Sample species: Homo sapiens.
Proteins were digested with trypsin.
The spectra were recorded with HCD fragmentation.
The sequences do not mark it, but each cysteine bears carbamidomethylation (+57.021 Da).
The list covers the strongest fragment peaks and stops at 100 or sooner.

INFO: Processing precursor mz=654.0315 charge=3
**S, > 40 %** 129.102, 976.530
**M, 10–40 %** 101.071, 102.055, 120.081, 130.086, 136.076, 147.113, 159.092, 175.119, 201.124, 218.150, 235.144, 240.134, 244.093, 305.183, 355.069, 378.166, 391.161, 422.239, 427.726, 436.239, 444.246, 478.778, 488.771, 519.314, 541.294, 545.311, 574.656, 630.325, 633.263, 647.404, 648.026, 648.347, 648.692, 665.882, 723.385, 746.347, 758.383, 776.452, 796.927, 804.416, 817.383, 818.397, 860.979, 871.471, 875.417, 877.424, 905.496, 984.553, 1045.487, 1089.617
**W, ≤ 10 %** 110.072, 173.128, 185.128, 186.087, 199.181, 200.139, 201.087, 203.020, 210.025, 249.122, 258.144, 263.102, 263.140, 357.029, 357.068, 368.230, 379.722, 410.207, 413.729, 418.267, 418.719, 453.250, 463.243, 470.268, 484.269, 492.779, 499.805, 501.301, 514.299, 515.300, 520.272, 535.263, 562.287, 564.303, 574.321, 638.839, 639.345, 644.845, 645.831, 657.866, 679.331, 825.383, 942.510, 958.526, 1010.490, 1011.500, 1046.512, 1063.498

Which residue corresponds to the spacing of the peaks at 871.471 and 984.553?
Peak-to-peak difference 113.082; matches leucine or isoleucine (L/I), residue mass 113.084.

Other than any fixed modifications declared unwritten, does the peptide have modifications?
Affirmative: cyclisation to pyroglutamate on the N-terminus.

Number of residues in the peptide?
Peptide length = 17 residues.

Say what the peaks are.
147.113 (y1), 218.150 (y2), 305.183 (y3), 418.267 (y4), 519.314 (y5), 647.404 (y6), 776.452 (y7), 905.496 (y8), 453.250 (y8++), 976.530 (y9), 488.771 (y9++), 1089.617 (y10), 545.311 (y10++), 665.882 (y12++), 796.927 (y14++), 860.979 (y15++), 574.321 (y15+++), 240.134 (b2), 368.230 (b3), 515.300 (b4), 630.325 (b5), 758.383 (b6), 871.471 (b7), 436.239 (b7++), 984.553 (b8), 492.779 (b8++), 129.102 (y1-H2O), 130.086 (y1-NH3), 200.139 (y2-H2O), 201.124 (y2-NH3), 501.301 (y5-H2O), 379.722 (y7-H2O++), 444.246 (y8-H2O++), 958.526 (y9-H2O), 427.726 (b7-NH3++), 484.269 (b8-NH3++), 648.026 (precursor-H2O+++), 185.128 (internal-LA), 201.087 (internal-AE), 244.093 (internal-DQ), 258.144 (internal-EK), 263.102 (internal-FD), 391.161 (internal-FDQ), 101.071 (imm Q), 102.055 (imm E), 120.081 (imm F)

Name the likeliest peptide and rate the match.
[Gln->pyro-Glu]-QKKFDQLLAEEKTISAK (high)